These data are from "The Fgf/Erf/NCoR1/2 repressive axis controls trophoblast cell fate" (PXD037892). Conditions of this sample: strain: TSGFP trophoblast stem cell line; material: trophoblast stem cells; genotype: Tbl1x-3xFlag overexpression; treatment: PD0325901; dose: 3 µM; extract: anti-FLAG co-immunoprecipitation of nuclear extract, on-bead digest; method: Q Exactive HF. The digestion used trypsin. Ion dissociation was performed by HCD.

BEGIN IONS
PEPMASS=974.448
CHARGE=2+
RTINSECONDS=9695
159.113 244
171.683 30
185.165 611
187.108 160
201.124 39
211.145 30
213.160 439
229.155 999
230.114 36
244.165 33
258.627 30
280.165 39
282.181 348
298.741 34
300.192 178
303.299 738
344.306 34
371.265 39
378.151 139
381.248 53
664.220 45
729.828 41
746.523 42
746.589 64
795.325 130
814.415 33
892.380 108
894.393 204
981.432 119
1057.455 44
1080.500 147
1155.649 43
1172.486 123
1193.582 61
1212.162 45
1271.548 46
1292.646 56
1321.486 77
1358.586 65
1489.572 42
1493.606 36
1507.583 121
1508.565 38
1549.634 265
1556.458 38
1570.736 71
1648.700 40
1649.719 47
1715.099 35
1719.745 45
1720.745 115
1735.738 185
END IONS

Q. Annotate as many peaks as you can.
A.
y2 +PI	229.155
y3 +C(+45.99)	378.151
y7	892.380
y13	1549.634
y14 +V	1648.700
y15 +S	1735.738
b2 +IV	213.160
b3 +S	300.192
b11	1193.582
b12 +V	1292.646
b14 +YD	1570.736
b15 +C(+45.99)	1719.745
y2-H2O	211.145
b3-H2O	282.181
b4-H2O	381.248
a2	185.165
internal-VS-CO	159.113
internal-VS	187.108

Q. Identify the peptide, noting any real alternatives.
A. IVSVGDDQEIHVYDC(+45.99)PI
Match probability: 99%
Could also be: nothing close

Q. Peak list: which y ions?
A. y2, y3, y7, y13, y14 and y15.

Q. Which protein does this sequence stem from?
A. Superkiller complex protein 8 (Skic8, Q9ERF3), residues 289 to 305.

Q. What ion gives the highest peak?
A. The peak at m/z 229.155 is y2: the last 2 residues (PI), charge 1+.

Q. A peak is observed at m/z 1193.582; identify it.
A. m/z 1193.582 is labelled b11, which refers to the first 11 residues (IVSVGDDQEIH), charge 1+.